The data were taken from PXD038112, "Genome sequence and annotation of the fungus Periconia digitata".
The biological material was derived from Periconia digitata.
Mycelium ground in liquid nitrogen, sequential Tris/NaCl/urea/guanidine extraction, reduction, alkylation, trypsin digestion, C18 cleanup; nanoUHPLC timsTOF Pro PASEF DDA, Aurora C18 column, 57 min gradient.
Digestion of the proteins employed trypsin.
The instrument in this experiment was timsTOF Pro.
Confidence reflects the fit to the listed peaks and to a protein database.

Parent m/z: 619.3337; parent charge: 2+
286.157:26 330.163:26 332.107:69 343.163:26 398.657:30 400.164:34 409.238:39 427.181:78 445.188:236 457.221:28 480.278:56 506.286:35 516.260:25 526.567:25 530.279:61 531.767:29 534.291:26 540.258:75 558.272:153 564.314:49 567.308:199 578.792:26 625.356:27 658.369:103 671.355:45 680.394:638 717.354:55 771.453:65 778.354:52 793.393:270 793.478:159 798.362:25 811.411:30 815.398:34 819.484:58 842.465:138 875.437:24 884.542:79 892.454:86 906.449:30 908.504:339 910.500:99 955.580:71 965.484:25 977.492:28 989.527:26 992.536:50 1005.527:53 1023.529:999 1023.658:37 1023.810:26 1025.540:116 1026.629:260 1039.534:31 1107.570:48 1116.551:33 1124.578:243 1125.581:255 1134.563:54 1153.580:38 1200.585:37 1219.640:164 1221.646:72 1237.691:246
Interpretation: LTDDIISAYVK (prob. 0.99)
PTMs: none
Explained intensity: 57%
Bonds covered: 8 of 10
Protein match: Maf-like protein (PDIGIT_LOCUS12406, A0A9W4UPU0)
Residues the ladder does not order: Y9-K11
Annotated peaks: y9 = 1023.529, y6 = 680.394, y8 = 908.504, y10 isotope = 1125.581, y10 = 1124.578, b4 = 445.188, y5 = 567.308, y7 = 793.478, b5 = 558.272, b4-18 = 427.181, b5-18 = 540.258, internal-TDD = 332.107, a5 = 530.279, y4 = 480.278, y9-18 = 1005.527, b6 = 671.355, y3 = 409.238, b8-18 = 811.411, b3 = 330.163